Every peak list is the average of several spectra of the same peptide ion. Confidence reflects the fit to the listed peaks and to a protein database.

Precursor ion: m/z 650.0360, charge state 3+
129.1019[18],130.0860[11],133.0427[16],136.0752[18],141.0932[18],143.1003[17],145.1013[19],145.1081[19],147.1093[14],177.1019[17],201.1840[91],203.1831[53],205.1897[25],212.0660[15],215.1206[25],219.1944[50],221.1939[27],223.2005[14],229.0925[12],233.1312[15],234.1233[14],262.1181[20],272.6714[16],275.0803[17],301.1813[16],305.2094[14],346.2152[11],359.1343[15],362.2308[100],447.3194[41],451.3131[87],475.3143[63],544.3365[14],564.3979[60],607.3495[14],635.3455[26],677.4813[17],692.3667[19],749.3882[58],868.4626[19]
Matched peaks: [(451.31, "y1 +K[iTRAQ8plex]"), (564.40, "y2 +I"), (677.48, "y3 +I"), (362.23, "b1 +[iTRAQ8plex]-G"), (475.31, "b2 +L"), (635.35, "b3 +C[Carbamidomethyl]"), (692.37, "b4 +G"), (749.39, "b5 +G"), (447.32, "a2"), (607.35, "a3"), (229.09, "internal NN"), (234.12, "internal FN-CO"), (262.12, "internal FN"), (275.08, "internal C[Carbamidomethyl]GG"), (133.04, "imm(C(cam))"), (305.21, "cleaved tag")]
Proposed sequence: [iTRAQ8plex]-GLC[Carbamidomethyl]GGFNNFIIK[iTRAQ8plex]
Probability correct: 99%
Modifications: an iTRAQ 8-plex tag on the N-terminus, carbamidomethylation on C3 and an iTRAQ 8-plex tag on K12
Cleavages seen: 8 of 11
Protein: ATP synthase gamma chain 1, chloroplastic (ATPC1, Q01908)
Organism: Arabidopsis thaliana
Residues the ladder does not order: F6-F9

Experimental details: Source organism: Arabidopsis thaliana. Peptide fragmentation: HCD.